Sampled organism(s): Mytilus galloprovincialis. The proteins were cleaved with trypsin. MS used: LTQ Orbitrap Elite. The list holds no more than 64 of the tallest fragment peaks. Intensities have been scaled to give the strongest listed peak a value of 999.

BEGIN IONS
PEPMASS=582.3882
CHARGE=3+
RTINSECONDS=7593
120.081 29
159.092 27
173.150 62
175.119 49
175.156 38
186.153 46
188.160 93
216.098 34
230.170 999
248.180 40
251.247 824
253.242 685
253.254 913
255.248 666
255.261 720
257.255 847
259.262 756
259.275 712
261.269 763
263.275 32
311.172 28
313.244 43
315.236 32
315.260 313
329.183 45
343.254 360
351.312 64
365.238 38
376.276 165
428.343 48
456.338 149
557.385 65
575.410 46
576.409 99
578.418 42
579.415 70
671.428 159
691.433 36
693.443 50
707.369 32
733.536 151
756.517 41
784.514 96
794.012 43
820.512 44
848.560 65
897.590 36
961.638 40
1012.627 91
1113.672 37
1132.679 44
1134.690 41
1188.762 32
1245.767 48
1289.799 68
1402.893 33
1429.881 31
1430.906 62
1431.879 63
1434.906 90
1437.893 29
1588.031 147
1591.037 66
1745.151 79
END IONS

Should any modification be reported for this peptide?
Yes. Modification(s): a TMT 6/10/11-plex tag on the N-terminus, deamidation on N7, a TMT 6/10/11-plex tag on K8 and a TMT 6/10/11-plex tag on K9.

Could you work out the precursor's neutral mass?
The neutral mass is 1744.143 Da, from (m/z − 1.00728) × 3.

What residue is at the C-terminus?
K (lysine).

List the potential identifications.
- [+229.1629]-LITNLIN[+0.9840]K[+229.1629]K[+229.1629] [firm]

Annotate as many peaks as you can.
230.170 = intact tag, 315.260 = a1, 343.254 = b1, 376.276 = y1, 428.343 = a2, 456.338 = b2, 557.385 = b3, 671.428 = b4, 693.443 = y8-NH3^2, 733.536 = y2, 756.517 = a5, 784.514 = b5, 848.560 = y3, 897.590 = b6, 961.638 = y4, 1012.627 = b7, 1188.762 = y6, 1289.799 = y7, 1402.893 = y8, 1745.151 = precursor